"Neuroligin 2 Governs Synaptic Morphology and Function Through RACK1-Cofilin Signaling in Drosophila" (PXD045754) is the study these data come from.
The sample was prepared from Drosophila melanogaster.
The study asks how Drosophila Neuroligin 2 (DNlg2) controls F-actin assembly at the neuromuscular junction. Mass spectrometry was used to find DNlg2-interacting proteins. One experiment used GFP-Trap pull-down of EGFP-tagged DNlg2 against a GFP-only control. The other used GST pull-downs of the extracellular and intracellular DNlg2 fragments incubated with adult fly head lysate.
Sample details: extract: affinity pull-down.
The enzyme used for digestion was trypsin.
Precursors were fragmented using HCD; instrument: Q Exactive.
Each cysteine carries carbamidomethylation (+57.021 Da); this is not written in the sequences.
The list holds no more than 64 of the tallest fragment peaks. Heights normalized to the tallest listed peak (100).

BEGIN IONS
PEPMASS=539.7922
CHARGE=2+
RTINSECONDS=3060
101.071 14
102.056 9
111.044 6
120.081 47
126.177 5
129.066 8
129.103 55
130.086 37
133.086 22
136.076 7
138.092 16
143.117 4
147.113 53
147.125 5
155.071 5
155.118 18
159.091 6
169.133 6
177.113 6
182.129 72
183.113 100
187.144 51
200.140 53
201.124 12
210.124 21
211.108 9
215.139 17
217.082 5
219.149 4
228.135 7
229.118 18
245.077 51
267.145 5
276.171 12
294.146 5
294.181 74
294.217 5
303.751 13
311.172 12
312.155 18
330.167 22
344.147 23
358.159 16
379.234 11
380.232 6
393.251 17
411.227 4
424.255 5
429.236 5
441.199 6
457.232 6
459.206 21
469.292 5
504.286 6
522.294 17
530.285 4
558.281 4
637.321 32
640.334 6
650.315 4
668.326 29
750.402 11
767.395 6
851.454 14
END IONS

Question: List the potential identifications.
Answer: QVTLDEVFK
Match probability: 99%

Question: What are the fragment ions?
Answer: 183.113 internal-VT-H2O, 294.181 y2, 129.103 y1-H2O, 147.113 y1, 200.140 a2, 187.144 internal-TL-CO, 245.077 internal-DE, 120.081 immonium F, 130.086 y1-NH3, 637.321 y5, 668.326 b6-H2O, 344.147 internal-DEV, 330.167 internal-TLD, 459.206 internal-TLDE, 210.124 b2-H2O, 312.155 b3-NH3, 229.118 internal-LD, 215.139 internal-TL, 522.294 y4, 393.251 y3, 358.159 internal-LDE, 851.454 y7, 101.071 a1, 311.172 b3-H2O, 276.171 y2-H2O, 201.124 internal-VT, 750.402 y6, 211.108 b2-NH3, 102.056 immonium E, 228.135 b2, 767.395 b7-H2O, 504.286 y4-H2O, 457.232 internal-LDEV, 424.255 b4-H2O, 217.082 internal-DE-CO, 429.236 internal-VTLD

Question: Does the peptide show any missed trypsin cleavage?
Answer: Zero missed sites.

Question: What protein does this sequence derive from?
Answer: LD41874p (Dmel\CG10237, Q9VIW5), residues 169 to 177 (not unique: other genes encoding it, 1).